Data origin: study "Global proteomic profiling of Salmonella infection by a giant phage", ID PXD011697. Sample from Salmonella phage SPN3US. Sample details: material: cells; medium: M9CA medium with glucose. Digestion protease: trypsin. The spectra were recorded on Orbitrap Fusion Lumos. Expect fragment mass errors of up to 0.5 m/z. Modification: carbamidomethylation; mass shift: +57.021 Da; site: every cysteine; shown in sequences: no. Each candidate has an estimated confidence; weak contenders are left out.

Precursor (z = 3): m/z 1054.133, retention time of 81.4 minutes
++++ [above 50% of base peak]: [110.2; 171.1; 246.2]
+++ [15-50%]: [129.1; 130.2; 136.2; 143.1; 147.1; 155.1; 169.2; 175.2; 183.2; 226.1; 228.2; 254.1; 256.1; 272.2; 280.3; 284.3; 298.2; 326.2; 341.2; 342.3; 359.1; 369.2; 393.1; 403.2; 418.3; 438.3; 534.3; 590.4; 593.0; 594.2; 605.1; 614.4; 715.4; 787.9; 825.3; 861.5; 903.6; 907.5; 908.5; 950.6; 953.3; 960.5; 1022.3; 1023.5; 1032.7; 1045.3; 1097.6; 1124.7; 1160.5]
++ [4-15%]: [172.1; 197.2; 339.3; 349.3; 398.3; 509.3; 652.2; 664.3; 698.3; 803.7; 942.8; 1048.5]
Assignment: CMQ(-nh3)MAM(ox)HGVDTPIDYLNSHGTSTPVGDVK (medium)
Peak identities: 110.2 H immonium | 129.1 y_1-H2O+ | 136.2 Y immonium | 147.1 y_1+ | 246.2 y_2+ | 403.2 b_3+ | 418.3 y_4+ | 534.3 b_4+ | 593.0 y_12++ | 605.1 b_5+ | 614.4 y_6+ | 715.4 y_7+ | 787.9 y_15++ | 903.6 y_9+ | 950.6 y_18++ | 960.5 y_10+ | 1023.5 b_18-H2O++ | 1032.7 b_18++ | 1045.3 b_9+ | 1048.5 precursor-H2O+++ | 1097.6 y_11+ | 1160.5 b_10+